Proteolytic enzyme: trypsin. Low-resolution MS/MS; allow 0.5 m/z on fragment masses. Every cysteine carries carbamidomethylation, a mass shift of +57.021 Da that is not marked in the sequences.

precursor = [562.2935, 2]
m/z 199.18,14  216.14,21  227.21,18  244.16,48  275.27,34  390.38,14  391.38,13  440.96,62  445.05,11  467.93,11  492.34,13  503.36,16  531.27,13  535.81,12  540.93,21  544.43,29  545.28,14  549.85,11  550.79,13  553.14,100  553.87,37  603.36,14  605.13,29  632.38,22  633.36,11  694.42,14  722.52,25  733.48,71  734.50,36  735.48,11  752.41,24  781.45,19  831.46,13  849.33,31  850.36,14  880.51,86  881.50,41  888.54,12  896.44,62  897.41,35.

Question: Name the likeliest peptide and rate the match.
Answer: GWFTEIDKK
P(correct): 0.99

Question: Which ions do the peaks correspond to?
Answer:
- y2+, 275.27
- y3+, 390.38
- y4+, 503.36
- y5+, 632.38
- y6+, 733.48
- y7+, 880.51
- y7++, 440.96
- b2+, 244.16
- b4+, 492.34
- b7+, 849.33
- b5-H2O+, 603.36
- b7-H2O+, 831.46
- a2+, 216.14
- p-H2O++, 553.14
- y5+ isotope, 633.36
- y6+ isotope, 734.50
- b7+ isotope, 850.36
- y7+ isotope, 881.50

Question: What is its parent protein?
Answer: Cytochrome c1, heme protein, mitochondrial (CGI_10007734, K1QDZ5), residues 101 to 109 (not unique: other genes encoding it, 2).